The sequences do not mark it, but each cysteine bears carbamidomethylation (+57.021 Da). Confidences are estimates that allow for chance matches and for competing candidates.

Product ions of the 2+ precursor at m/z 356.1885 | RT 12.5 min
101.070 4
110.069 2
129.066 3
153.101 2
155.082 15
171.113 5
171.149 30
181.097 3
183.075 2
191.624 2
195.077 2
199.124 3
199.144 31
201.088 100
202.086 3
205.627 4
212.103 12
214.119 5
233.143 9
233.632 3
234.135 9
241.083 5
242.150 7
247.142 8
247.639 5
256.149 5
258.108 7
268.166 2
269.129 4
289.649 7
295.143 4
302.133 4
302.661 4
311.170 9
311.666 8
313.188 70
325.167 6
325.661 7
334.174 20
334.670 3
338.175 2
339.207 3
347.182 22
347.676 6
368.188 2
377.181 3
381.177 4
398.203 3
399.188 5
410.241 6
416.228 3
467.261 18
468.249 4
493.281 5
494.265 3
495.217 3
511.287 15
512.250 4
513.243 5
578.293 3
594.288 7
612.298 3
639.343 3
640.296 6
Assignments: 201.09 [y2 +Q[Ammonia-loss]A], 302.13 [y3 +T], 399.19 [y4 +P], 612.30 [y6 +VN], 199.14 [b2 +VV], 313.19 [b3 +N], 410.24 [b4 +P], 511.29 [b5 +T], 183.08 [y2-H2O], 381.18 [y4-H2O], 495.22 [y5-H2O], 594.29 [y6-H2O], 493.28 [b5-H2O], 494.27 [b5-NH3], 171.15 [a2], 347.18 [p-H2O++], 347.68 [p-NH3++], 212.10 [internal-NP], 214.12 [internal-VN], 311.17 [internal-VNP]
Sequence: VVNPTQ[Ammonia-loss]A, low, 60%; else other, low, 40%
Observed mass: 710.362 Da

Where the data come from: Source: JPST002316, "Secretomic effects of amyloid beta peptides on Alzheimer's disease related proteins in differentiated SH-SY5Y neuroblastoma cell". Sample: Homo sapiens. The study tests how three synthetic anti-amyloid peptides (KLVFF, RGKLVFFGR, RIIGL) change the secreted proteome of SH-SY5Y neuroblastoma cells differentiated with retinoic acid and BDNF as an in vitro Alzheimer's disease model. Culture media from undifferentiated cells, differentiated cells, and differentiated cells treated with each peptide at 100 µg/mL were analysed by shotgun proteomics, with three MS runs per sample. Sample details: strain: SH-SY5Y; material: culture medium (secretome); differentiation: retinoic acid and BDNF; dose: 100 µg/mL; medium: DMEM with 10% FBS; method: nanoLC ZenoTOF 7600 DDA. Proteins were digested with trypsin. MS/MS fragmentation: HCD.